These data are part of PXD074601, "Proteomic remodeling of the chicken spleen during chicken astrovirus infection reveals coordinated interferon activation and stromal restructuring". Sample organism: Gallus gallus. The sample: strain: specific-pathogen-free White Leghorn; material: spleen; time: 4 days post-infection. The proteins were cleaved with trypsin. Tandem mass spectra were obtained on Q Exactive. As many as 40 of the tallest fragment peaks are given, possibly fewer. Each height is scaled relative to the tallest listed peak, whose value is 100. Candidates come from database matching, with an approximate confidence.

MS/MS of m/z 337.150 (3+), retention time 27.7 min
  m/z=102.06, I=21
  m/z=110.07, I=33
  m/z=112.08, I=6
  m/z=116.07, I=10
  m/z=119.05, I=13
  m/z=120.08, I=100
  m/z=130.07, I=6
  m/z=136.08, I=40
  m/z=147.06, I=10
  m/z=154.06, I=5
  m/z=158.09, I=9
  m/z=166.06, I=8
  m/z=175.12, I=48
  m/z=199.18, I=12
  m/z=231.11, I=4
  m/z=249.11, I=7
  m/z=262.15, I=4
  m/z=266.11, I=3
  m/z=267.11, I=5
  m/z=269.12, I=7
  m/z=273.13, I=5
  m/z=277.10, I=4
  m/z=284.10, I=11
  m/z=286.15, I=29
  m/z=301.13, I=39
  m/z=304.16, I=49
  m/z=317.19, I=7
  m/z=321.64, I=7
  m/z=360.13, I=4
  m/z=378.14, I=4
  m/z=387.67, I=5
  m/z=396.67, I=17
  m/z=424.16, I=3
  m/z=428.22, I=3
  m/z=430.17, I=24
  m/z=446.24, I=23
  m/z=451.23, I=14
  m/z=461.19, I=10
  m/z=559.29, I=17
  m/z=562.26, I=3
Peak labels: y1 +R = 175.12; y2 +E = 304.16; y3 +F = 451.23; b2 +YH = 301.13; b3 +E = 430.17; y1-NH3 = 158.09; y2-H2O = 286.15; y4-H2O = 562.26; internal HE = 267.11; imm(E) = 102.06; imm(H) = 110.07; imm(F) = 120.08; imm(Y) = 136.08
Top hit: YHEEFER
Probability correct: 99%
Other contenders: nothing close
Modifications: none
Formula: C45H60N12O15
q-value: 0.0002
Taxon: Gallus gallus
Measured neutral mass: 1008.428 Da